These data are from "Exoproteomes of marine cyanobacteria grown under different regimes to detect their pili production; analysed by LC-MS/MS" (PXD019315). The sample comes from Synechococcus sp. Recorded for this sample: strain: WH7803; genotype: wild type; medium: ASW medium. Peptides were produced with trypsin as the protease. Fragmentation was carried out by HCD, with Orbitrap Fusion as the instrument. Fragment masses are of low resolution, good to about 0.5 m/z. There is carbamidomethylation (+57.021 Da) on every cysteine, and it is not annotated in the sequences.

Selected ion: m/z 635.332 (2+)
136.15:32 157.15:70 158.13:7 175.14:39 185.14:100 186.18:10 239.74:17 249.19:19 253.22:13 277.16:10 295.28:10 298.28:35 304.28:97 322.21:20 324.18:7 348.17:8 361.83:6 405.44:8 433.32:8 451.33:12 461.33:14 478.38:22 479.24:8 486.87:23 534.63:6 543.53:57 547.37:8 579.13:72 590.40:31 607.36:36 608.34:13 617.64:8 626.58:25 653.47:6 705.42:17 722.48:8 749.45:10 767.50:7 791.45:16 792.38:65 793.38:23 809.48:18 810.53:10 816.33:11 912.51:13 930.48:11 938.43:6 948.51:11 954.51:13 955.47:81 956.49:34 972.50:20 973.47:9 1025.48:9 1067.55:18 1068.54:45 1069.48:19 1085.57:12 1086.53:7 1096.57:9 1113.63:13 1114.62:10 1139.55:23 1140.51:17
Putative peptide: LALYSDERFR, 0.99
Elemental formula: C57H88N16O17; Calculated mass: 1268.6513 Da; Intensity explained: 80%; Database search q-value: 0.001; Order not fixed by the main ion series: none
Assigned peaks:
y1: 175.14
y2: 322.21
y3: 478.38
y4: 607.36
y5: 722.48
y5^2+: 361.83
y6: 809.48
y6^2+: 405.44
y7: 972.50
y7^2+: 486.87
y8: 1085.57
y8^2+: 543.53
y9^2+: 579.13
b2: 185.14
b3: 298.28
b4: 461.33
b7: 792.38
b8: 948.51
y2-H2O: 304.28
y6-H2O: 791.45
y7-H2O: 954.51
y7-NH3: 955.47
y8-NH3: 1068.54
y9-NH3: 1139.55
b8-H2O: 930.48
a4: 433.32
a2 or y1-H2O: 157.15
y8-H2O or a9: 1067.55
p-H2O^2+: 626.58
imm Y: 136.15
y3 isotope: 479.24
y4 isotope: 608.34
b7 isotope: 793.38
y6 isotope: 810.53
y7-NH3 isotope: 956.49
y7 isotope: 973.47
y8-NH3 isotope: 1069.48
y8 isotope: 1086.53
y9-NH3 isotope: 1140.51